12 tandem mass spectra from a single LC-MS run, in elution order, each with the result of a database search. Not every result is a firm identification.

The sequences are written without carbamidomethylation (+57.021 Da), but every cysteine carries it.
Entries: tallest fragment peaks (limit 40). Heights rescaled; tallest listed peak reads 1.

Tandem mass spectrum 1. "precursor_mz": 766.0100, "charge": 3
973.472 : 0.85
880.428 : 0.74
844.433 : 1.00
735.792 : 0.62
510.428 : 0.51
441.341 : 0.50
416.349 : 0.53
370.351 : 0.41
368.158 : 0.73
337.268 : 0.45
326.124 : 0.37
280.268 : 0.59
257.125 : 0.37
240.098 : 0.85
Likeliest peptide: (pyro)-QQQQQQQEQDAEGQQQQQK
Confidence: 0.60
Not ruled out: none of these - 0.40
Measured neutral mass: 2295.008 Da
Assigned peaks: 240.098 is b2; 257.125 is internal-QQ; 368.158 is b3; 844.433 is y7; 973.472 is y8

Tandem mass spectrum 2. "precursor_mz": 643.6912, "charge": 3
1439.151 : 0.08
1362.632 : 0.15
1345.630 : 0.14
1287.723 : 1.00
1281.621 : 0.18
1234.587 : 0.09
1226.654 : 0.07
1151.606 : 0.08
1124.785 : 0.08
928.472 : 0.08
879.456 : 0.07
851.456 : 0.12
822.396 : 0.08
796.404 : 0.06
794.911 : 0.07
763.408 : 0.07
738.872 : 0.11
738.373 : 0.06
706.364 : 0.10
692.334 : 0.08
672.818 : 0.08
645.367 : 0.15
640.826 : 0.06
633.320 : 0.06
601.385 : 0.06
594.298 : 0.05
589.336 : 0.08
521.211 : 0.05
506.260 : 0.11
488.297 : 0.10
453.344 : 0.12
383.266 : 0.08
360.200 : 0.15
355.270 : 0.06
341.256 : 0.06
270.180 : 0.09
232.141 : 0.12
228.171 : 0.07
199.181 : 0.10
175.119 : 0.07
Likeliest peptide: VKLLIQNQDEM(ox)IKQGR
Confidence: 0.99
Not ruled out: -
Modifications: oxidation on M11
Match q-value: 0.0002
Measured neutral mass: 1928.052 Da
Order not fixed by the main ion series: V1-K2, N7-M11
Assigned peaks: 175.119 is y1; 228.171 is b2; 232.141 is y2; 341.256 is b3; 355.270 is internal-KLL; 360.200 is y3; 488.297 is y4; 601.385 is y5; 672.818 is y11-18(2+); 738.373 is y12(2+); 794.911 is y13(2+); 851.456 is y14(2+); 1234.587 is y10; 1345.630 is y11-17; 1362.632 is y11

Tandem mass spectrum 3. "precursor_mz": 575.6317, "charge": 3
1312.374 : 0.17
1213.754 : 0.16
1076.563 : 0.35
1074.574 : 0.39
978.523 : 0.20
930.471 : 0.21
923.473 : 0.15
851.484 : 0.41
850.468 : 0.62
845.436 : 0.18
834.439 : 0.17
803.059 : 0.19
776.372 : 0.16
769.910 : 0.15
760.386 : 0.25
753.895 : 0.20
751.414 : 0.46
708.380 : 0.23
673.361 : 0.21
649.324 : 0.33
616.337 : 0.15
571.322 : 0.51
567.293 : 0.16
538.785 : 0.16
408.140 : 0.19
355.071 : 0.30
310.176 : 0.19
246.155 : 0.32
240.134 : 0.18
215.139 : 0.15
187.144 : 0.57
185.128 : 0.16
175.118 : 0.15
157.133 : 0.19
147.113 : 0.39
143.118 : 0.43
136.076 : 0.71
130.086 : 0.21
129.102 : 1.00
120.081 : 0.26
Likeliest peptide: KYEDLPENAKNYLK
Confidence: 0.60
Not ruled out: none of these - 0.40
Measured neutral mass: 1723.873 Da
Assigned peaks: 129.102 is y1-18; 130.086 is y1-17; 136.076 is imm. Y; 147.113 is y1; 538.785 is y9(2+); 850.468 is y7; 1076.563 is y9

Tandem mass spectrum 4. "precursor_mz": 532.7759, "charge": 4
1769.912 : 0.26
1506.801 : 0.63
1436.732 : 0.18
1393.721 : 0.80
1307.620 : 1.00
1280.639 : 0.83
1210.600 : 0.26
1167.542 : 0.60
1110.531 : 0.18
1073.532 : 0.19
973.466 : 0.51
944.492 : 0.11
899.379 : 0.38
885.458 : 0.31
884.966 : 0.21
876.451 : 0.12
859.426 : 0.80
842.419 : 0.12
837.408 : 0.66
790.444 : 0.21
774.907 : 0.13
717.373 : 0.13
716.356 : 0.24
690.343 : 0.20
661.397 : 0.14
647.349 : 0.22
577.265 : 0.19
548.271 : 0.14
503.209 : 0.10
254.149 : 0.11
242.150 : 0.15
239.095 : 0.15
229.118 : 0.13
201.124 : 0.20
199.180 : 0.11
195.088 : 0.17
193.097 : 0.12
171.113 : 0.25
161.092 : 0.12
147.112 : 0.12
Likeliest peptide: TSGNYVIIIGHNPDENKTR
Confidence: 0.99
Not ruled out: -
Modifications: none
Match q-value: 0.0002
Measured neutral mass: 2127.074 Da
Order not fixed by the main ion series: T1-N4, Y5-V6, P13-D14, E15-R19
Assigned peaks: 161.092 is a2; 171.113 is internal-IG; 195.088 is internal-GH; 647.349 is y5; 859.426 is y7; 876.451 is y15-17(2+); 884.966 is y15(2+); 944.492 is b9-17; 973.466 is y8; 1110.531 is y9; 1167.542 is y10; 1280.639 is y11; 1393.721 is y12; 1506.801 is y13

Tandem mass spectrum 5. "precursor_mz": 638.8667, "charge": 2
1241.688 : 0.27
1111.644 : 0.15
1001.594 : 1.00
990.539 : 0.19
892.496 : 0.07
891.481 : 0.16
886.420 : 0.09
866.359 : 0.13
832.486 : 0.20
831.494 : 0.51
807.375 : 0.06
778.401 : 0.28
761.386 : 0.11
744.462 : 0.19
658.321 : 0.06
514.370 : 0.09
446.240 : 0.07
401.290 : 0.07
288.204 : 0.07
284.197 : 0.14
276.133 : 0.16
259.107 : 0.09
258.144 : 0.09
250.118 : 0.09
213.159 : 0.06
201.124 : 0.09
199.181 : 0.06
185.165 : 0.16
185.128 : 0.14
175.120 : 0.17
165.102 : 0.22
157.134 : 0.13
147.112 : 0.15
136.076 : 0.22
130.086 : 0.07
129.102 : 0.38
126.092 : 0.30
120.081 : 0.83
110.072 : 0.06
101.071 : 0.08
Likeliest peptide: FQK(ac)STELLIR
Confidence: 0.99
Not ruled out: -
Modifications: acetylation on K3
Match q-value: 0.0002
Measured neutral mass: 1275.719 Da
Order not fixed by the main ion series: F1-Q2, T5-E6
Assigned peaks: 101.071 is imm. Q; 120.081 is imm. F; 126.092 is imm. K(ac)-17; 175.120 is y1; 258.144 is internal-K(ac)S; 259.107 is b2-17; 276.133 is b2; 288.204 is y2; 401.290 is y3; 446.240 is b3; 514.370 is y4; 744.462 is y6; 831.494 is y7; 1001.594 is y8; 1111.644 is y9-18

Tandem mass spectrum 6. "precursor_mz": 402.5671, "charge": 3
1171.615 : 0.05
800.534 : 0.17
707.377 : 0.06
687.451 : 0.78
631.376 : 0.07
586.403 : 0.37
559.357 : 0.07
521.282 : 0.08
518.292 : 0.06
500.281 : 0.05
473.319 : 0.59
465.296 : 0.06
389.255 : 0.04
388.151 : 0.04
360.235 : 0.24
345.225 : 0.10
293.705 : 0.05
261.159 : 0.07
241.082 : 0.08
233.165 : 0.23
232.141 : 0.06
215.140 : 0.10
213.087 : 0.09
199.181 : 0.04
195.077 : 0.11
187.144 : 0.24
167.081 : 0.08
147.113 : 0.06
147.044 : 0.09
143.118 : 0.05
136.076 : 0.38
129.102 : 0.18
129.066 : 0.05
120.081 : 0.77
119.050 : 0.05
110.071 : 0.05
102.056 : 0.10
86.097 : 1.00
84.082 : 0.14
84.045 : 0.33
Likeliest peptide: EEFLTLLGRK
Confidence: 0.98
Not ruled out: -
Modifications: none
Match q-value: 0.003
Measured neutral mass: 1204.679 Da
Order not fixed by the main ion series: E1-F3, G8-R9
Assigned peaks: 84.045 is imm. E-18; 84.082 is imm. K-17; 86.097 is imm. L/I; 102.056 is a1; 120.081 is imm. F; 129.102 is y1-18; 147.113 is y1; 187.144 is internal-LT-28; 215.140 is internal-LT; 233.165 is internal-FL-28; 241.082 is b2-18; 261.159 is internal-FL; 293.705 is y5(2+); 360.235 is y3; 388.151 is b3-18; 465.296 is y8-18(2+); 473.319 is y4; 586.403 is y5; 687.451 is y6; 800.534 is y7

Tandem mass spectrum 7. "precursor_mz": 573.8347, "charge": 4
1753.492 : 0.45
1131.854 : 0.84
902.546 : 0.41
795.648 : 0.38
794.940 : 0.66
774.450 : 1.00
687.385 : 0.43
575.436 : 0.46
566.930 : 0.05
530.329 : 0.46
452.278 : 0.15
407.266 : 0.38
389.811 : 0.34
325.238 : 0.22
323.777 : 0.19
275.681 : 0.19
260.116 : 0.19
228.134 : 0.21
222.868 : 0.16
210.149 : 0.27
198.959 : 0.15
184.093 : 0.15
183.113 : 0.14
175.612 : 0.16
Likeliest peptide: LAPPLVISEEDLLKGVDSIRK
Confidence: 0.60
Not ruled out: none of these - 0.40
Measured neutral mass: 2291.310 Da
Assigned peaks: 407.266 is internal-PPLV; 774.450 is y7; 794.940 is y14(2+); 902.546 is y8

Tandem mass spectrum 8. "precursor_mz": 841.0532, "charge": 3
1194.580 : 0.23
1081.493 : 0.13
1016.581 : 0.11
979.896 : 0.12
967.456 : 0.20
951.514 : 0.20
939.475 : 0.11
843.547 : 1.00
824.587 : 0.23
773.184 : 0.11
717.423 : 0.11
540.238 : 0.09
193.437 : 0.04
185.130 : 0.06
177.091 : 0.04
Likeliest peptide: WECNNTYLFVLNNDGYTIER
Confidence: 0.60
Not ruled out: none of these - 0.40
Measured neutral mass: 2520.138 Da
Assigned peaks: 967.456 is y8; 1081.493 is y9; 1194.580 is y10

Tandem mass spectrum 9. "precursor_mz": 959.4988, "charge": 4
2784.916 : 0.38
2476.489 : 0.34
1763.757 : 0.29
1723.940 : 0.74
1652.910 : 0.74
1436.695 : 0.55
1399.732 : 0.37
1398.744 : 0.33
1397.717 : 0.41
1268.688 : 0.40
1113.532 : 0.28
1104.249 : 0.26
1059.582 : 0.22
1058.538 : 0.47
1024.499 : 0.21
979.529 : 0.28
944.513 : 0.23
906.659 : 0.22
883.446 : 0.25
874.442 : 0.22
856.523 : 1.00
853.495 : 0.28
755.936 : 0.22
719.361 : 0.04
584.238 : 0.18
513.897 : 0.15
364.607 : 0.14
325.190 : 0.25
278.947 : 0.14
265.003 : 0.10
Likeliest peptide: AIPNLSVWRPADGNEVSAAYAAAIESTSHPSVIALTR
Confidence: 0.60
Not ruled out: none of these - 0.40
Measured neutral mass: 3833.966 Da
Assigned peaks: 856.523 is y8; 979.529 is y19(2+); 1058.538 is y21(2+); 1268.688 is y12; 1397.717 is y13; 1652.910 is y16; 1723.940 is y17

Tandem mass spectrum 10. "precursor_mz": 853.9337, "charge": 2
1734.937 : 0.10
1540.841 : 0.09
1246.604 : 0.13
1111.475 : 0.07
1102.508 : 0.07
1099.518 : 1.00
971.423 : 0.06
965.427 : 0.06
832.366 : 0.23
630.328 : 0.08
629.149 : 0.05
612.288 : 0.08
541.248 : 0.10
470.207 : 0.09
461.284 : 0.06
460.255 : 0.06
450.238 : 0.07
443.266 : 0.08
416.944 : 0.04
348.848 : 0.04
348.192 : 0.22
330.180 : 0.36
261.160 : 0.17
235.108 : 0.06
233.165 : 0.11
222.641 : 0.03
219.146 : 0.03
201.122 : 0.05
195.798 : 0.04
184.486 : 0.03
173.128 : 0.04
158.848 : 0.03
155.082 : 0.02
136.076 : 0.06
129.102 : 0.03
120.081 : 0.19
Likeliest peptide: LFSLFPGLGYAACYK
Confidence: 0.99
Not ruled out: -
Modifications: only the fixed ones
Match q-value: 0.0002
Measured neutral mass: 1705.853 Da
Order not fixed by the main ion series: L1-F2, P6-L8, G9-Y10, C13-K15
Assigned peaks: 120.081 is imm. F; 129.102 is y1-18; 136.076 is imm. Y; 155.082 is internal-PG; 173.128 is internal-SL-28; 201.122 is internal-SL; 233.165 is a2; 235.108 is internal-FS; 261.160 is b2; 330.180 is b3-18; 348.192 is b3; 443.266 is b4-18; 461.284 is b4; 470.207 is y3; 541.248 is y4; 612.288 is y5; 832.366 is y7; 1099.518 is y10; 1246.604 is y11

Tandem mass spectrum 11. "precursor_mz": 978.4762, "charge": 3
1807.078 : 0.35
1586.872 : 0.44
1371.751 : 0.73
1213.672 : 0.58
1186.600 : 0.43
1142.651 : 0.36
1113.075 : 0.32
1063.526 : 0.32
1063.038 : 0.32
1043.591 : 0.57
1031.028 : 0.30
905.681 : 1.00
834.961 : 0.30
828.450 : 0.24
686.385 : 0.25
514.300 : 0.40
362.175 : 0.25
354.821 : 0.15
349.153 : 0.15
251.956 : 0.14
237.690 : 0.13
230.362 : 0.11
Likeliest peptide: VDSNFFVDFMM(ox)GGVSAAVSKTAAAPIER
Confidence: 0.45
Not ruled out: VDSNFFVDFM(ox)MGGVSAAVSKTAAAPIER - 0.45
The site of the modification is ambiguous.
Measured neutral mass: 2932.407 Da
Assigned peaks (top candidate): 349.153 is internal-SNF; 514.300 is y4; 686.385 is y14(2+); 828.450 is y8; 1031.028 is y21-64(2+); 1043.591 is y10; 1063.038 is y21(2+); 1142.651 is y11; 1213.672 is y12; 1371.751 is y14

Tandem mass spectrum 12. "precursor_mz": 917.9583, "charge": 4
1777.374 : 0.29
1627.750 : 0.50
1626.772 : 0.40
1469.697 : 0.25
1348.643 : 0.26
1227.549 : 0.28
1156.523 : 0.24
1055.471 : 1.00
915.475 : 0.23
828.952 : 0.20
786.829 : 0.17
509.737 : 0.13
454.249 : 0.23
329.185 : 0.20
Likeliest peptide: IVSDWSNIVVAYEPVWAIGTGLAATPEDAEETHK
Confidence: 0.60
Not ruled out: none of these - 0.40
Measured neutral mass: 3667.804 Da
Assigned peaks: 329.185 is internal-IGTG; 454.249 is internal-PVWA; 915.475 is b8; 1055.471 is y9; 1156.523 is y10; 1227.549 is y11; 1626.772 is y16

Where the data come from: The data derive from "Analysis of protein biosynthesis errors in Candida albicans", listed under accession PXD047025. Sample from Candida albicans. The study develops mass spectrometry and bioinformatics pipelines to detect low-level amino acid misincorporation across the Candida albicans proteome. It compares a wild-type strain with an engineered strain that misincorporates leucine at high levels at CUG codons. Each lysate was split into 8 gel fractions, and the fractions were reinjected using exclusion lists. Protein digestion was performed with trypsin. Data acquired on Q Exactive.